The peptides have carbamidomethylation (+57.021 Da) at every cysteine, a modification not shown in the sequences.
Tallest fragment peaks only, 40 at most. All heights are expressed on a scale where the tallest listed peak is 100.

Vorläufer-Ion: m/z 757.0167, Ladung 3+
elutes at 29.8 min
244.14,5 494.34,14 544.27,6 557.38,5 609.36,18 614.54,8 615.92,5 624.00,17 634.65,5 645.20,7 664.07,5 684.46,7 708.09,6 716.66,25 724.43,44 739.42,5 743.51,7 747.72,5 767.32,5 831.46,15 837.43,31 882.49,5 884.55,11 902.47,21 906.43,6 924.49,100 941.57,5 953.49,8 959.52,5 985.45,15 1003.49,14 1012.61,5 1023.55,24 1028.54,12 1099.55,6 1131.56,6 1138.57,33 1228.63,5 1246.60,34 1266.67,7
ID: FASTHTGEATQN[Deamidated]VSLDDYVGR (95%)
Modifications: deamidation on N12 | Molecular formula: C96H145N27O37 | Theoretical neutral mass: 2268.0295 Da | Cleavages seen: 11 of 20
Identified fragments:
- 494.34: y4
- 544.27: b5
- 557.38: b11-H2O++
- 609.36: y5
- 624.00: b12++
- 716.66: b14++
- 724.43: y6
- 831.46: b8
- 837.43: y7
- 884.55: b9-H2O
- 902.47: b9
- 906.43: y8-H2O
- 924.49: y8
- 985.45: b10-H2O
- 1003.49: b10
- 1023.55: y9
- 1131.56: b11
- 1138.57: y10
- 1228.63: b12-H2O
- 1246.60: b12
- 1266.67: y11

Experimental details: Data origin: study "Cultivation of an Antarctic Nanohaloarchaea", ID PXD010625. The digestion used trypsin. Analysis was carried out on Orbitrap Fusion Lumos. Fragment tolerance: 0.5 m/z.